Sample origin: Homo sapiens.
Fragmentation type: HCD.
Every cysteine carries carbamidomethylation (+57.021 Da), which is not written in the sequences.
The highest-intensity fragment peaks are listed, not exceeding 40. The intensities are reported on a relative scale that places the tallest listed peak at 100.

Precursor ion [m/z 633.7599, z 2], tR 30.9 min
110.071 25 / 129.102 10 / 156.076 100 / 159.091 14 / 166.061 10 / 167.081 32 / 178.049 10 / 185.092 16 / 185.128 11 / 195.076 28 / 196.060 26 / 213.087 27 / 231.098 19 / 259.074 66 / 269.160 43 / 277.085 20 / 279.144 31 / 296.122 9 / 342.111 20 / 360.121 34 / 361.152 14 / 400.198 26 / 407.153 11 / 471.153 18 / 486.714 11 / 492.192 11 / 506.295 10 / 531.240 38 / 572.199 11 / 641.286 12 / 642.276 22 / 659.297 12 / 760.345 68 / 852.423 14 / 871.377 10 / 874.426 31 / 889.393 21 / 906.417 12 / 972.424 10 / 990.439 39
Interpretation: EM(+15.99)TETQMMIH (99%)
Mods: oxidation on M2
Share of listed intensity explained: 65%
Cleavages seen: 8 of 9
Protein match: G-protein coupled receptor 183 (GPR183, P32249)
Measured neutral mass: 1265.505 Da
Order not fixed by the main ion series: E1-M2
Annotation: 156.08 y(1), 269.16 y(2), 400.20 y(3), 531.24 y(4), 659.30 y(5), 760.35 y(6), 889.39 y(7), 990.44 y(8), 277.09 b(2), 642.28 y(5)-NH3, 871.38 y(7)-H2O, 972.42 y(8)-H2O, 486.71 y(8)-H2O^2, 213.09 b(2)-CH4SO, 259.07 b(2)-H2O, 360.12 b(3)-H2O, 231.10 internal TE, 361.15 internal TQM, 492.19 internal TQMM, 110.07 Imm-H